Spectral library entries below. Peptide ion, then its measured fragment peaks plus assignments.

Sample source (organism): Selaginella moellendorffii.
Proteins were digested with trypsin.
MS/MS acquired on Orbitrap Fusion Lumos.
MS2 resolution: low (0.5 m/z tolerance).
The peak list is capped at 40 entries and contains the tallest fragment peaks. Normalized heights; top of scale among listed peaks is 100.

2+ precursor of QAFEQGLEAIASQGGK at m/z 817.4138
476.33; 16 [y5 or b4]
547.42; 29 [y6]
548.39; 7 [y6 isotope]
564.05; 18
644.34; 18 [b6-NH3 or y13++]
660.51; 12 [y7]
661.61; 8
717.22; 8
718.06; 9 [y14++]
731.64; 19 [y8]
744.61; 7
757.28; 10
758.65; 6
785.98; 8
795.94; 9
799.34; 24
800.31; 18
801.79; 14
804.87; 7
807.88; 14
808.73; 100 [parent-H2O++]
833.64; 15
860.65; 21 [y9]
861.69; 11 [y9 isotope]
886.59; 7 [b8-NH3]
957.71; 9 [b9-NH3]
973.78; 10 [y10]
974.61; 7 [b9]
1030.74; 27 [y11]
1031.84; 12 [y11 isotope]
1070.80; 7 [b10-NH3]
1087.83; 10 [b10]
1127.85; 9
1141.82; 8
1158.80; 21 [y12 or b11]
1159.88; 7
1189.71; 6
1287.88; 11 [y13]
1323.95; 9
1435.07; 7 [y14]
How sure: 99%

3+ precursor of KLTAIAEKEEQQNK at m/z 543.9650
430.32; 6
486.49; 4
494.13; 4
497.13; 7
510.52; 4 [b5-NH3]
517.45; 7 [y4]
521.00; 5
523.41; 4
526.09; 5
527.08; 14
528.08; 4
529.05; 5
532.40; 55
533.10; 19
534.12; 6
535.06; 9
535.92; 10
536.97; 6
538.09; 19 [parent-H2O+++]
609.09; 9 [y10++]
621.88; 4
632.13; 9
641.08; 7
644.61; 9 [y11++]
646.53; 6 [y5]
682.42; 4
688.63; 9
695.19; 96 [y12++]
696.11; 9
731.54; 4
734.60; 5
742.85; 13 [b13++ or y13-H2O++]
743.64; 6
745.08; 4
751.76; 100 [y13++]
752.62; 15
756.82; 5
775.58; 7 [y6]
843.62; 4
859.68; 14
How sure: 99%